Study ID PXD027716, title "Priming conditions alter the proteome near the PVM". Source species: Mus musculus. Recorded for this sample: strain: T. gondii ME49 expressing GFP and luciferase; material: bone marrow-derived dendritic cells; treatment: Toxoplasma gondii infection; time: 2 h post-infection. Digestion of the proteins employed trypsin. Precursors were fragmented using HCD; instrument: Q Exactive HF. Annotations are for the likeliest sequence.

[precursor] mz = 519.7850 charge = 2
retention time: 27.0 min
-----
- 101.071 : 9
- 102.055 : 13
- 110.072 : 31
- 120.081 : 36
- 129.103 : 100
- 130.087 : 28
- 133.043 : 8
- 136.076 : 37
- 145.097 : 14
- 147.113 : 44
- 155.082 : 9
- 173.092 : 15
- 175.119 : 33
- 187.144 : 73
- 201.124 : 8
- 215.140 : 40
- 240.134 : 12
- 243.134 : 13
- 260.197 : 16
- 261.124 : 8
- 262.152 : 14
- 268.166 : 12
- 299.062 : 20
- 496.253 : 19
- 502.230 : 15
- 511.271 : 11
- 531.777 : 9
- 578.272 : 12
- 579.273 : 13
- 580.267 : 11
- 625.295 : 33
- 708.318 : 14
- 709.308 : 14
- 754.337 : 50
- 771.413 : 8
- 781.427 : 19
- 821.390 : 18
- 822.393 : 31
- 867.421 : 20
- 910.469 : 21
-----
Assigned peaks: 147.113 -> y1 +K, 260.197 -> y2 +L, 781.427 -> y6, 910.469 -> y7 +E, 129.103 -> y1-H2O, 130.087 -> y1-NH3, 240.134 -> b2-H2O, 502.230 -> b4-NH3, 511.271 -> parent-NH3++, 102.055 -> E immonium, 120.081 -> F immonium, 136.076 -> Y immonium
Possible identities:
1. KEFNPYLK - 99%
Modified residues: none
Chemical formula: C50H75N11O13
Theoretical neutral mass: 1037.5546 Da
Mass error: +0.8 ppm
Intensity explained: 39%
Cleavages seen: 4 of 7
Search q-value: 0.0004
Measured neutral mass: 1037.555 Da
Order not fixed by the main ion series: F3-Y6